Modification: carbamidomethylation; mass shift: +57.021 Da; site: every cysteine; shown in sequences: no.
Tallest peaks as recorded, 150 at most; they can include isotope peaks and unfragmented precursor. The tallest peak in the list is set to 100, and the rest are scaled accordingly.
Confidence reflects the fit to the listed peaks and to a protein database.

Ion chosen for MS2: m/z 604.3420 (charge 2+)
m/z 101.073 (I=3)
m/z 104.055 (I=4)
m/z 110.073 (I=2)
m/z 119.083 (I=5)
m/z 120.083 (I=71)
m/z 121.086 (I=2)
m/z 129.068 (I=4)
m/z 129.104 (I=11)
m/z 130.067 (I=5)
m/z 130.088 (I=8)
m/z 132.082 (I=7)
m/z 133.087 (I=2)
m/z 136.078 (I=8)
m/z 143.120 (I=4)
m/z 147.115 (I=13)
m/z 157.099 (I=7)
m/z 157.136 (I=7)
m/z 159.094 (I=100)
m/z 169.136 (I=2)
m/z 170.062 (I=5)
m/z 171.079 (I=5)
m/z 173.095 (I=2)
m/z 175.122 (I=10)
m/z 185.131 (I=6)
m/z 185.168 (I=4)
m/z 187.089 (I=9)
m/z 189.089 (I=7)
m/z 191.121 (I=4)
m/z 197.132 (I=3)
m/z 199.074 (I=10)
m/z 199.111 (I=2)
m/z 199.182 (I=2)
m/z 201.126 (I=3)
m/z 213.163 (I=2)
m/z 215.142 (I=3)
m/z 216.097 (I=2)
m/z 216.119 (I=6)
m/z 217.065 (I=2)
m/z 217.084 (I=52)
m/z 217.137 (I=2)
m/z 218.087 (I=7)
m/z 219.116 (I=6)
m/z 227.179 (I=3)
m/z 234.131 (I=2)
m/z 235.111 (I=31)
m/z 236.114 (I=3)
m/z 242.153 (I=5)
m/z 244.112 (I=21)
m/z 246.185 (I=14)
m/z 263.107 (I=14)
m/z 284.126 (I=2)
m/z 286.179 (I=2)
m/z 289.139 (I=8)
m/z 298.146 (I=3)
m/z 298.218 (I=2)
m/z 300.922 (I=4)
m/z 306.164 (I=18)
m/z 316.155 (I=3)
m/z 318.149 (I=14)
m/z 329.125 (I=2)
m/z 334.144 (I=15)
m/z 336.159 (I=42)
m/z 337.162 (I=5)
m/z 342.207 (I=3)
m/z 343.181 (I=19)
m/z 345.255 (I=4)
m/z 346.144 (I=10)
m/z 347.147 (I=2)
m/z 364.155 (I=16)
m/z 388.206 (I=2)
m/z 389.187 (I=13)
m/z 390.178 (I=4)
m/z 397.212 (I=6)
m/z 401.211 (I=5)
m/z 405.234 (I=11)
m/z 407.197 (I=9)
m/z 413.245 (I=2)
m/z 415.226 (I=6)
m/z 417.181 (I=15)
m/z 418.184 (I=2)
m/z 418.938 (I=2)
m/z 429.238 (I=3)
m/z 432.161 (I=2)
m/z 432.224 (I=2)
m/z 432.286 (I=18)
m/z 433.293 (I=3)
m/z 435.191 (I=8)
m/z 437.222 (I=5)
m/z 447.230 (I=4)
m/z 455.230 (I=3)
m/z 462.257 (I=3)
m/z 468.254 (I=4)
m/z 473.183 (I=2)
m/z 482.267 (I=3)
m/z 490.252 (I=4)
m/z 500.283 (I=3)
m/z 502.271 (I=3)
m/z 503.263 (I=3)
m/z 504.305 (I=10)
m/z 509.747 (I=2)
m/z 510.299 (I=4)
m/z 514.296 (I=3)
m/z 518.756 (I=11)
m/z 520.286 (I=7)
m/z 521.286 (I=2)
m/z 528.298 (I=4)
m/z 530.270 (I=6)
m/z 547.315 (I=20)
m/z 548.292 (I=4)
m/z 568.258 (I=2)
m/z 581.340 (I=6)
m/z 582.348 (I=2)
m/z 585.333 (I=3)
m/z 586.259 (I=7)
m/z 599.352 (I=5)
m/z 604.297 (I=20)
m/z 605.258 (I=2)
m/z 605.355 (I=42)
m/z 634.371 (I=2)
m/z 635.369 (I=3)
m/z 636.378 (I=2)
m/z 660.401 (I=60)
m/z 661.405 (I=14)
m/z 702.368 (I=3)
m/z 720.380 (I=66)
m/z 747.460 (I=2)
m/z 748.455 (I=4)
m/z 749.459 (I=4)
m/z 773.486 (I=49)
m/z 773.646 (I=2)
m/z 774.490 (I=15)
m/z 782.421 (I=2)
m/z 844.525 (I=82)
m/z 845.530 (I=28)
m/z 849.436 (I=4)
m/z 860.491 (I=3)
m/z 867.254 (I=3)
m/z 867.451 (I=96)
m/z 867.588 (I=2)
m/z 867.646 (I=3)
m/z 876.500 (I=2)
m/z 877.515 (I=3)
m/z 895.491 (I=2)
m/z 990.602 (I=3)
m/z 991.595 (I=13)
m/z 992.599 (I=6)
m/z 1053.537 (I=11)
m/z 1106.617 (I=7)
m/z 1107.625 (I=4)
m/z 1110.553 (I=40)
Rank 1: TN[+0.9840]FAIIDSVVK [99%]
Elemental formula: C55H90N12O18
Calculated monoisotopic mass: 1206.6496 Da
Explained intensity: 49%
Bond coverage: 10 of 10
Measured neutral mass: 1206.669 Da
Marked peaks:
* 120.083 = F immonium
* 121.086 = F immonium M+1
* 129.104 = y1-H2O
* 130.088 = y1-NH3
* 147.115 = y1
* 157.136 = internal AI-CO
* 185.131 = internal AI
* 189.089 = a2
* 191.121 = internal FA-CO
* 199.074 = b2-H2O
* 199.182 = internal II-CO
* 217.084 = b2
* 218.087 = b2 M+1
* 219.116 = internal FA
* 227.179 = internal II
* 235.111 = internal N[+0.9840]F-CO
* 236.114 = internal N[+0.9840]F-CO M+1
* 246.185 = y2
* 263.107 = internal N[+0.9840]F
* 286.179 = internal SVV
* 298.218 = internal AII
* 316.155 = internal IDS
* 334.144 = internal N[+0.9840]FA
* 336.159 = a3
* 337.162 = a3 M+1
* 342.207 = internal IID
* 345.255 = y3
* 346.144 = b3-H2O
* 347.147 = b3-H2O M+1
* 364.155 = b3
* 401.211 = internal DSVV
* 407.197 = a4
* 413.245 = internal AIID
* 415.226 = internal IDSV
* 417.181 = b4-H2O
* 418.184 = b4-H2O M+1
* 429.238 = internal IIDS
* 432.286 = y4
* 433.293 = y4 M+1
* 435.191 = b4
* 447.230 = internal N[+0.9840]FAI
* 530.270 = b5-H2O
* 547.315 = y5
* 660.401 = y6
* 661.405 = y6 M+1
* 773.486 = y7
* 774.490 = y7 M+1
* 844.525 = y8
* 845.530 = y8 M+1
* 991.595 = y9
* 992.599 = y9 M+1
* 1106.617 = y10
* 1107.625 = y10 M+1

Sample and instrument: The sample: material: bacterial cells; medium: meat simulation medium; time: exponential growth phase. The protease used was trypsin. The peptide ions were fragmented by HCD; the mass spectrometer was Q Exactive HF-X.